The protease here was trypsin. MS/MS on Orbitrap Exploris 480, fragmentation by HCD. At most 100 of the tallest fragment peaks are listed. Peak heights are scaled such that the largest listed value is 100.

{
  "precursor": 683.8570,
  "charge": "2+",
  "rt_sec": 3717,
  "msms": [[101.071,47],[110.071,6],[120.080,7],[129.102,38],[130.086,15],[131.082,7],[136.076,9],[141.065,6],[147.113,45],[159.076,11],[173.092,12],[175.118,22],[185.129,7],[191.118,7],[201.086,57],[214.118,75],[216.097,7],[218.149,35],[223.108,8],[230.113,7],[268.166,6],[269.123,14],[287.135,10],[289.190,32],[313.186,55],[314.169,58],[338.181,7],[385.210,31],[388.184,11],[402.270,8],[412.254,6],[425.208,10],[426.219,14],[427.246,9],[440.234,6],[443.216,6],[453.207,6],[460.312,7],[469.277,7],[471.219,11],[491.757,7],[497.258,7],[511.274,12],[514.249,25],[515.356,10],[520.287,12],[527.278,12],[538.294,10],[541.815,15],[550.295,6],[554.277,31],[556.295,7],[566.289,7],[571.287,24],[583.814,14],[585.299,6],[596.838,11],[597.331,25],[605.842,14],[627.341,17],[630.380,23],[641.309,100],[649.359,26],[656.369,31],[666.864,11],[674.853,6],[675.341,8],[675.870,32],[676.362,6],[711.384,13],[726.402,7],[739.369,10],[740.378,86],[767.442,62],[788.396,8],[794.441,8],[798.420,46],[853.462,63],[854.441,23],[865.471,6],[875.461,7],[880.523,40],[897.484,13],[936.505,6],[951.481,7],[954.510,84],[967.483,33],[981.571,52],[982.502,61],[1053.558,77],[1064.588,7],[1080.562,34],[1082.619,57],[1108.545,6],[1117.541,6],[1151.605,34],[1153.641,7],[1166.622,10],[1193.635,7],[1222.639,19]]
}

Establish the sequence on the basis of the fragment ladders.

Precursor (2+) at m/z 683.8570: neutral mass 1365.699 Da.

y series, read from the C-terminus, starting from water plus a proton (19.018):
y1 175.118: +156.100 = R
y(n) 426.219: +251.101 = a gap that fits H + N (order open)
y(n) 497.258: +71.039 = A
y(n) 554.277: +57.019 = G
y(n) 641.309: +87.032 = S
y(n) 740.378: +99.069 = V
y(n) 853.462: +113.084 = L/I
y(n) 982.502: +129.040 = E
y(n) 1166.622: +184.120 = a gap that fits A + L/I (order open)
Remaining mass between the last y ion and MH+: 200.08 = a gap that fits A + E (order open)

With a proton (1.007) as the starting point, the b ladder from the N-terminus reads:
b2 201.086: +200.079 = a gap that fits A + E (order open)
b3 314.169: +113.083 = L/I
b4 385.210: +71.041 = A
b5 514.249: +129.039 = E
b6 627.341: +113.092 = L/I
b7 726.402: +99.061 = V

Putting the steps together: <gap 200.079>LAELVSGA<gap 251.101>R. This is not a full sequence. L stands for leucine or isoleucine, which have the same mass.

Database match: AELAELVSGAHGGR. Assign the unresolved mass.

AE accounts for the 200.079 gap (calc. 200.080).
HGG accounts for the 251.101 gap (calc. 251.102).
The whole peptide comes to 1365.700 Da, against 1365.699 measured.

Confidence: very strong
Assigned peaks: y1 175.118, y4 426.219, y5 497.258, y6 554.277, y7 641.309, y8 740.378, y9 853.462, y10 982.502, y10++ 491.757, y11++ 527.278, y12 1166.622, y12++ 583.814, b2 201.086, b3 314.169, b4 385.210, b5 514.249, b6 627.341, b7 726.402, a2 173.092, precursor-H2O++ 674.853, precursor-NH3++ 675.341, int(SGA) 216.097, int(ELAE) 443.216, immonium H 110.071